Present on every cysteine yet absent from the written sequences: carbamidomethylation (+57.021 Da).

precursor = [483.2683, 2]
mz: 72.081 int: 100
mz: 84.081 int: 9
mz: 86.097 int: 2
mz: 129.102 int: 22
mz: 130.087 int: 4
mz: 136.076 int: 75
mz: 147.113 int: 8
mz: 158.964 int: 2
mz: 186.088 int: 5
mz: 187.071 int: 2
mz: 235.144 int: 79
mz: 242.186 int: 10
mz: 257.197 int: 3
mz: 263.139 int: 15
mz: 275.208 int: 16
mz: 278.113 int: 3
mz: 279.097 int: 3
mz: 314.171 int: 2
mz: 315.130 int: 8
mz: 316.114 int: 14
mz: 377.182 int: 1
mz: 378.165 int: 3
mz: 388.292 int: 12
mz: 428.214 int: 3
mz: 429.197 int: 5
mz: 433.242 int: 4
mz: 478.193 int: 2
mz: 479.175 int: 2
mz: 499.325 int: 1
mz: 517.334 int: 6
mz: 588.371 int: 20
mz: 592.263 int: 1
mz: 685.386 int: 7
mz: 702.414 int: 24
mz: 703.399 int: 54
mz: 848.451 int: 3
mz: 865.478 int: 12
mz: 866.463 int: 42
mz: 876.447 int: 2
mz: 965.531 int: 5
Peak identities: 72.081 immonium V, 84.081 immonium K-NH3, 86.097 immonium L/I, 129.102 y(1)-H2O, 130.087 y(1)-NH3, 136.076 immonium Y, 147.113 y(1), 187.071 int N[+0.9840]A, 235.144 a(2), 242.186 int LK, 257.197 y(2)-H2O, 263.139 b(2), 275.208 y(2), 279.097 int YN[+0.9840], 314.171 int AEL, 316.114 int N[+0.9840]AE, 378.165 b(3), 388.292 y(3), 429.197 int N[+0.9840]AEL, 479.175 int YN[+0.9840]AE, 499.325 y(4)-H2O, 517.334 y(4), 588.371 y(5), 685.386 y(6)-H2O, 703.399 y(6), 848.451 y(7)-H2O, 866.463 y(7), 965.531 prec
Best hit: VYN[+0.9840]AELKK (99%)
Error: -0.9 ppm
From protein: ABC uptake transporter, substrate-binding protein (NVIE_024150, A0A060HND3)
Location: 287-294

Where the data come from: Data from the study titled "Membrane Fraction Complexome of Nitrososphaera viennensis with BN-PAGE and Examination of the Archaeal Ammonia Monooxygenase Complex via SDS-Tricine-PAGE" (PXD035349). The biological source of the sample is Nitrososphaera viennensis EN76. Sample details: strain: EN76; material: membrane fraction; medium: freshwater medium with ammonium chloride and pyruvate; setting: continuous bioreactor culture; extract: n-dodecyl-beta-D-maltoside solubilised membrane proteins, gel bands. The digest was prepared with trypsin. Measurements were performed with Q Exactive HF as the instrument. Where isotope peaks gave a fragment's charge, it was converted to its singly charged m/z.